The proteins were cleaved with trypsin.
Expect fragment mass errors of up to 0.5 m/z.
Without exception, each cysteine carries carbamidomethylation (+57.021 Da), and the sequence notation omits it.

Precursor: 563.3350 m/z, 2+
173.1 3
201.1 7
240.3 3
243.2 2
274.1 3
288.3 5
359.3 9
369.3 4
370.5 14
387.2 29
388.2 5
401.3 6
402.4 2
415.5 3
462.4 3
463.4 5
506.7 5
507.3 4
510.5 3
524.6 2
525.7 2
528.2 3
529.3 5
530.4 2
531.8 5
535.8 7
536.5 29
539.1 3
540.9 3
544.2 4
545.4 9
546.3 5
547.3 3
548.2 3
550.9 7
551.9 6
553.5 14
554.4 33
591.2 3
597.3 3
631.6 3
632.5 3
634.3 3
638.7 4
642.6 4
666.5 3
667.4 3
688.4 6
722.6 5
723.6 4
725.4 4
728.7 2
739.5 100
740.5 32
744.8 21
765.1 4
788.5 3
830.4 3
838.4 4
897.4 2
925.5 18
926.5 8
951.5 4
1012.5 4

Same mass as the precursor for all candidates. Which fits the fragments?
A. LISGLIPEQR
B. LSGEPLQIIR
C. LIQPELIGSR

B - LSGEPLQIIR. b and y ions matched to peaks: 6 for A, 16 for B and 4 for C.

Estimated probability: 99%
Explained peaks: y6 at 739.5; parent-H2O++ at 554.4; y6 13C at 740.5; b4 at 387.2; y8 at 925.5; y6++ at 370.5; a4 at 359.3; y8 13C at 926.5; b2 at 201.1; y3 at 401.3; y2 at 288.3; y4 at 529.3; b4 13C at 388.2; b7 at 725.4; b8 at 838.4; b4-H2O at 369.3; b9 at 951.5; a2 at 173.1; b6 at 597.3; y4 13C at 530.4